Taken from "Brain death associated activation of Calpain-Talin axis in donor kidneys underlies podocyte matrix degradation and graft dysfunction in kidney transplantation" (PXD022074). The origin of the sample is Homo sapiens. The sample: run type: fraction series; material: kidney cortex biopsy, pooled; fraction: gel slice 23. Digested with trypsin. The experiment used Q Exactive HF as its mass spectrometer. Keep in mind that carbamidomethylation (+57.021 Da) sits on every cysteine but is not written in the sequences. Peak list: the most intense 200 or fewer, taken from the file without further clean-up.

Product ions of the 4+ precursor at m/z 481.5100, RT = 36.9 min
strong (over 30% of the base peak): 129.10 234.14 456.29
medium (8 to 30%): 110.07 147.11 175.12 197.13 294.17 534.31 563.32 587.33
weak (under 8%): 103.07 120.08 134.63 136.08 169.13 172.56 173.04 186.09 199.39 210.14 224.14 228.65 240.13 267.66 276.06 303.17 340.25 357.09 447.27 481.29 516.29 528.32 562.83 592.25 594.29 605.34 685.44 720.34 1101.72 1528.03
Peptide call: [+26.0157]-LGIHSALLDEKKDQDSK, 90%
PTMs: an acetaldehyde adduct on the N-terminus | Theoretical neutral mass: 1922.0109 Da | Mass error: -0.0 ppm | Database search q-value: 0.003 | Protein: Glutaredoxin-related protein 5, mitochondrial (GLRX5, Q86SX6) | Protein positions: 141-157 | Protein's organism: Homo sapiens | Precursor neutral mass: 1922.011 Da | Order not fixed by the main ion series: L1-G2, I3-H4, L7-K12, D13-D15
Fragment ions:
y1 147.11
y2 234.14
y5 592.25
b2 197.13
b4 447.27
b4(2+) 224.14
b5 534.31
b5(2+) 267.66
b6 605.34
b6(2+) 303.17
y1-H2O 129.10
y10-H2O(2+) 594.29
b5-H2O 516.29
b6-H2O 587.33
b6-H2O(2+) 294.17
a2 169.13
imm H 110.07